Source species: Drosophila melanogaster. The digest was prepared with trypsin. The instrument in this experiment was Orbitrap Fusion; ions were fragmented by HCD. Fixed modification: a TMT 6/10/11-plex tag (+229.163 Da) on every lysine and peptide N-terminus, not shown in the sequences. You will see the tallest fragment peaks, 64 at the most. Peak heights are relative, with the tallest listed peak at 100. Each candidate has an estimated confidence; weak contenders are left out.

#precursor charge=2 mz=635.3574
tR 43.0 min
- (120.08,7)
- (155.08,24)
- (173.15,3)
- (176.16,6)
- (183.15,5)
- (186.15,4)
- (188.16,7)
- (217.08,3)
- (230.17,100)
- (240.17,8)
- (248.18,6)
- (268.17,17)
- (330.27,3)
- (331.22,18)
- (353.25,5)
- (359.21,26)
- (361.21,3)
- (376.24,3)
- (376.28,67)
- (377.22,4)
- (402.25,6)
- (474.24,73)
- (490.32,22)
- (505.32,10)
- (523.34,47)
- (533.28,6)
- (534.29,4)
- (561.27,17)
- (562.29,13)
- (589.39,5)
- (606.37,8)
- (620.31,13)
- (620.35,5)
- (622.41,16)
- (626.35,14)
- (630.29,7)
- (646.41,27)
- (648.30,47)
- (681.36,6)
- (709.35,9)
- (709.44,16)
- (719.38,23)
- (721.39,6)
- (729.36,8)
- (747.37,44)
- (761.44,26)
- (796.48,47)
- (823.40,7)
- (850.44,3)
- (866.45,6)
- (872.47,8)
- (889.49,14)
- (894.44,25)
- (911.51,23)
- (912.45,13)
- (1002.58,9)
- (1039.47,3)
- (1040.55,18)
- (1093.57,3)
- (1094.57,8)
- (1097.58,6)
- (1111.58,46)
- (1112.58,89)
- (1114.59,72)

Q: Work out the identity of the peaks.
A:
- 120.08: imm F
- 230.17: whole tag
- 331.22: a1
- 359.21: b1
- 376.28: y1
- 474.24: b2
- 523.34: y2
- 533.28: a3
- 561.27: b3
- 620.31: a4
- 622.41: y3
- 626.35: parent-H2O^2
- 630.29: b4-H2O
- 648.30: b4
- 709.44: y4
- 719.38: a5
- 729.36: b5-H2O
- 747.37: b5
- 796.48: y5
- 866.45: a6
- 894.44: b6
- 911.51: y6

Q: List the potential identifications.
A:
1. EDSSVFK: 99%

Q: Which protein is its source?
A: Putative epidermal cell surface receptor (sas, Q04164), residues 1555 to 1561; it is shared, with other genes numbering 1.